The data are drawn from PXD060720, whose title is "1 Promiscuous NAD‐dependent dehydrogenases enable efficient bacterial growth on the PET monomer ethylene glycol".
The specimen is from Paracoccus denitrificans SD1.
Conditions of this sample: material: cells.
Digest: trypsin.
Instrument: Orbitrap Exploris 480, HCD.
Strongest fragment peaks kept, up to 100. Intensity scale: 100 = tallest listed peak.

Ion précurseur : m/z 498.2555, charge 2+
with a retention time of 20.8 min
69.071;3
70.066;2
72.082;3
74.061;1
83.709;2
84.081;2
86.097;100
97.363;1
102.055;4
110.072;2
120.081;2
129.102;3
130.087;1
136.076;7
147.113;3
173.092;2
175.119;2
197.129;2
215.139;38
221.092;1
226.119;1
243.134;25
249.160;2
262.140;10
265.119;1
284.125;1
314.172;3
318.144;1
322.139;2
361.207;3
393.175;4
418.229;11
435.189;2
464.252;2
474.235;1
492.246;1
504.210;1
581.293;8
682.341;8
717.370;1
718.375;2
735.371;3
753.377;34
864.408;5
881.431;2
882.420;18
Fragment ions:
  147.113 y1
  262.140 y2
  361.207 y3
  418.229 y4
  581.293 y5
  682.341 y6
  753.377 y7
  882.420 y8
  243.134 b2
  314.172 b3
  129.102 y1-H2O
  130.087 y1-NH3
  735.371 y7-H2O
  864.408 y8-H2O
  215.139 a2
  173.092 int. AT
  221.092 int. YG
  265.119 int. TY
  322.139 int. TYG
  393.175 int. ATYG
  435.189 int. YGVD
  72.082 Imm-V
  74.061 Imm-T
  84.081 Imm-K-NH3
  86.097 Imm-L/I
  102.055 Imm-E
  136.076 Imm-Y
Assignment: IEATYGVDK
Certainty: secure
Precursor error: -0.7 ppm | Bonds covered: 8 of 8 | Taxon: Paracoccus denitrificans | Observed mass: 994.496 Da | Order not shown by the fragments: none